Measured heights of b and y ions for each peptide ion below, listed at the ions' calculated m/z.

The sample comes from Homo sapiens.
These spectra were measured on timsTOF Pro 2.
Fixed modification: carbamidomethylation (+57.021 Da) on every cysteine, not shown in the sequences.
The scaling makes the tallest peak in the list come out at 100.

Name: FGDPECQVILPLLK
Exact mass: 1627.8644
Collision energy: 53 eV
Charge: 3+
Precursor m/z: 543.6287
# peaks
205.097;51.5 [b2]
260.197;73.1 [y2]
320.124;43.3 [b3]
373.281;35.8 [y3]
417.177;50.7 [b4]
470.334;100.0 [y4]
546.219;38.8 [b5]
583.418;47.0 [y5]
696.502;23.9 [y6]
706.250;7.5 [b6]
795.570;32.1 [y7]
834.309;41.0 [b7]
923.629;38.8 [y8]
933.377;63.4 [b8]

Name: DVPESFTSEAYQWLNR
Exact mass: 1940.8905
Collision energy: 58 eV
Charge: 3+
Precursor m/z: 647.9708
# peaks
289.162;28.8 [y2]
312.155;56.0 [b3]
402.246;40.8 [y3]
528.230;48.8 [b5]
588.325;100.0 [y4]
716.384;48.8 [y5]
751.357;52.8 [y12 2+]
879.447;28.0 [y6]
950.484;33.6 [y7]
1079.527;36.0 [y8]
1166.559;7.2 [y9]

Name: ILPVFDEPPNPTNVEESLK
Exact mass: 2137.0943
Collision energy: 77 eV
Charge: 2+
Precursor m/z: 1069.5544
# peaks
227.175;44.6 [b2]
260.197;67.5 [y2]
347.229;100.0 [y3]
423.297;32.5 [b4]
476.271;44.6 [y4]
570.365;33.8 [b5]
605.314;34.4 [y5]
685.392;15.9 [b6]
704.383;7.0 [y6]
814.435;26.8 [b7]
818.425;24.2 [y7]
911.487;41.4 [b8]
1016.526;31.8 [y9]
1122.583;43.9 [b10]
1130.569;19.8 [y10]
1227.622;30.6 [y11]
1324.674;52.9 [y12]
1453.717;12.7 [y13]
1568.744;6.4 [y14]
1715.812;6.4 [y15]
1814.881;19.8 [y16]

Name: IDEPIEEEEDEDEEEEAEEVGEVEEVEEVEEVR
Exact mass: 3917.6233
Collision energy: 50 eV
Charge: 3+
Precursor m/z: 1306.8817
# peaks
175.119;40.6 [y1]
358.161;70.8 [b3]
403.230;20.8 [y3]
455.214;44.3 [b4]
532.273;45.3 [y4]
568.298;43.4 [b5]
631.341;52.8 [y5]
697.340;34.0 [b6]
760.384;34.9 [y6]
826.383;78.3 [b7]
889.426;51.9 [y7]
955.425;19.8 [b8]
988.495;44.3 [y8]
1117.537;72.7 [y9]
1246.580;70.8 [y10]
1345.648;100.0 [y11]
1443.565;25.5 [b12]
1474.691;54.7 [y12]
1531.712;29.2 [y13]
1547.131;50.9 [y26 2+]
1572.607;34.0 [b13]
1630.781;8.5 [y14]
1701.650;23.6 [b14]
1759.823;39.6 [y15]
1830.692;22.6 [b15]
1959.735;31.1 [b16]
1959.903;8.5 [y17]

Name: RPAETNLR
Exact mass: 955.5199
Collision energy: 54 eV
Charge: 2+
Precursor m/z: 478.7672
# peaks
254.161;36.4 [b2]
288.203;58.0 [y2]
325.198;100.0 [b3]
402.246;48.9 [y3]
454.241;25.0 [b4]
503.294;54.5 [y4]
555.289;56.8 [b5]
632.336;62.5 [y5]
669.331;86.4 [b6]
703.373;55.7 [y6]
782.416;26.1 [b7]
800.426;52.3 [y7]

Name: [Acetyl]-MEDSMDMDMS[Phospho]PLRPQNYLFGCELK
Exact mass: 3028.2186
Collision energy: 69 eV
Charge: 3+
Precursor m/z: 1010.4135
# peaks
174.058;25.5 [b1]
260.197;26.1 [y2]
303.101;58.6 [b2]
377.184;22.3 [y6 2+]
389.239;52.5 [y3]
418.128;100.0 [b3]
505.160;67.5 [b4]
549.270;17.8 [y4]
606.292;81.5 [y5]
636.200;17.2 [b5]
684.834;92.3 [y11 2+]
751.227;27.4 [b6]
753.360;46.8 [y6]
762.885;25.8 [y12 2+]
819.427;13.4 [y13 2+]
866.444;53.8 [y7]
867.953;73.6 [y14 2+]
879.816;20.7 [b14 2+]
882.268;13.7 [b7]
951.453;47.8 [y15 2+]
997.295;18.2 [b8]
1016.973;10.2 [y16 2+]
1029.507;20.4 [y8]
1074.486;79.3 [y17 2+]
1082.398;13.4 [b17 2+]
1140.007;12.7 [y18 2+]
1143.550;21.3 [y9]
1197.520;16.6 [y19 2+]
1263.040;22.0 [y20 2+]
1271.609;2.9 [y10]
1306.556;21.3 [y21 2+]
1364.070;20.1 [y22 2+]
1368.662;13.7 [y11]
1428.591;13.4 [y23 2+]
1661.572;35.7 [b13]
1734.900;9.2 [y14]
1901.898;11.1 [y15]

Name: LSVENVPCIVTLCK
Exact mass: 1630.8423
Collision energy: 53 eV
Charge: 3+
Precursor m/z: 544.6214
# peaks
307.143;97.7 [y2]
420.228;63.4 [y3]
495.759;45.8 [y8 2+]
521.275;100.0 [y4]
543.277;27.5 [b5]
620.344;19.8 [y5]
642.346;52.7 [b6]
733.428;16.8 [y6]
893.458;53.4 [y7]

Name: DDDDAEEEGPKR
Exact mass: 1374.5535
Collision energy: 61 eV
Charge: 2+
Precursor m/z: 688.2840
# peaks
175.119;50.7 [y1]
231.061;57.5 [b2]
303.214;31.3 [y2]
346.088;24.6 [b3]
400.267;42.5 [y3]
457.288;59.7 [y4]
461.115;49.2 [b4]
532.152;41.8 [b5]
586.331;51.5 [y5]
715.373;78.4 [y6]
790.237;30.6 [b7]
844.416;100.0 [y7]
915.453;79.8 [y8]
976.301;15.7 [b9]
1030.480;51.5 [y9]
1145.507;6.7 [y10]
1260.534;6.7 [y11]